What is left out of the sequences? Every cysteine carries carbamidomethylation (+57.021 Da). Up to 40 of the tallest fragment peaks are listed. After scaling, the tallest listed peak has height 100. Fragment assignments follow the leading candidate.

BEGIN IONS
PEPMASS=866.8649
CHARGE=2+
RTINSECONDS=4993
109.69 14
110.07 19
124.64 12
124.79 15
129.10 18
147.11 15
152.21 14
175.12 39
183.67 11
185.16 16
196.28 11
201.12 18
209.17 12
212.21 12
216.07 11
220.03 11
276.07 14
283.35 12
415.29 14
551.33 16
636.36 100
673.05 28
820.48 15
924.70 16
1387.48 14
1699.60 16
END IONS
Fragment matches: 175.12 y1 +R, 636.36 y5, 820.48 y7 +AI, 276.07 b2 +DC, 110.07 imm(H)
Plausible peptides:
- DCNDCTM[Oxidation]AIPLHNR: very likely, 90%
Elemental formula: C67H109N23O25S3 | Calculated monoisotopic mass: 1731.7127 Da | Mass error: +1.5 ppm | Order not fixed by the main ion series: D1-C2, N3-M7, A8-I9, P10-N13

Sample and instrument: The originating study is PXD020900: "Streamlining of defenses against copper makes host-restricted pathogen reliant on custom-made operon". Biological source: Bordetella bronchiseptica. The sample: material: cells; medium: Stainer-Scholte medium. Peptides were produced with trypsin as the protease. The measurements were made on Q Exactive.